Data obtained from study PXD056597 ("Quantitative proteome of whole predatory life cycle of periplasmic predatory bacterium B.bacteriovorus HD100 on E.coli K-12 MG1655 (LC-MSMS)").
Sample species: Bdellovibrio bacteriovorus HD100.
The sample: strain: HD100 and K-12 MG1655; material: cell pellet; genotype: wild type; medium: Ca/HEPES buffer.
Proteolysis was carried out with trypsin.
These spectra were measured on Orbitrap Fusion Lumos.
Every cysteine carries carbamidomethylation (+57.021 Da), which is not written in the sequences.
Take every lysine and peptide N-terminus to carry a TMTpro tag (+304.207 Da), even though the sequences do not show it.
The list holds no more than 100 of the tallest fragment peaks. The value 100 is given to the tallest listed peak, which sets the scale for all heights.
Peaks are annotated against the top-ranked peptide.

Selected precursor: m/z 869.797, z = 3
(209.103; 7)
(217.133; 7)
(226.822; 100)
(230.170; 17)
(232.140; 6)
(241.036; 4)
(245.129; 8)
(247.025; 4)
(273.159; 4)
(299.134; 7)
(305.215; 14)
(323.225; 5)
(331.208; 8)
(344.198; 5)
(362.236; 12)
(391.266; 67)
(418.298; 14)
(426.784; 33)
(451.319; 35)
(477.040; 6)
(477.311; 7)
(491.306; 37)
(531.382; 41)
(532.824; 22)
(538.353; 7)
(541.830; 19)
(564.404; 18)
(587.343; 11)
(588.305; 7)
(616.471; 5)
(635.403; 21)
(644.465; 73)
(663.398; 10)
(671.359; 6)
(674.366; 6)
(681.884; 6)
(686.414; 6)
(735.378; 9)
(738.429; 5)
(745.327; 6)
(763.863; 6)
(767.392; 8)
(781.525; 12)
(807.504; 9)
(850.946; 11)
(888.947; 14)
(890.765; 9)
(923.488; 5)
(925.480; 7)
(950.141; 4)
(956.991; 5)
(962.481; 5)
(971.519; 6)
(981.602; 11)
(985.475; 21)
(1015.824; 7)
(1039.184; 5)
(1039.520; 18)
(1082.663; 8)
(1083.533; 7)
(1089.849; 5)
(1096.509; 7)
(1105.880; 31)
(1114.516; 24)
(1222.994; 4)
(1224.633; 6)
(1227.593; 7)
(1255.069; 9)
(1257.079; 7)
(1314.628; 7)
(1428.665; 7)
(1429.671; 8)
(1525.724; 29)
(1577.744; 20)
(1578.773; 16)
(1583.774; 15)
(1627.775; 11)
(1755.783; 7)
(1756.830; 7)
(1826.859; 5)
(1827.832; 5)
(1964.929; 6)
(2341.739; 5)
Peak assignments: 209.10: int(HA), 232.14: y2, 299.13: int(PNS), 305.22: whole tag, 331.21: y3, 391.27: b4++, 418.30: b1, 426.78: b5++, 491.31: b6++, 531.38: b2, 532.82: b7-H2O++, 541.83: b7++, 588.31: y5, 616.47: a3, 644.47: b3, 681.88: b10-H2O++, 735.38: y6, 738.43: b11-H2O++, 781.53: b4, 981.60: b6, 985.48: y8, 1096.51: y9-H2O, 1114.52: y9, 1227.59: y10, 1314.63: y11, 1428.67: y12, 1429.67: y12 M+1, 1525.72: y13, 1826.86: y16
Putative peptide: LLIHAETPNSLESYFQEVGR
Confidence in the match: very high
Formula: C111[13C]7H184N28[15N]2O36; Theoretical neutral mass: 2606.3665 Da; Explained intensity: 47%; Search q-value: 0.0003; From protein: ATP-dependent DNA helicase RecQ (recQ, Q6MP76); Protein's organism: Bdellovibrio bacteriovorus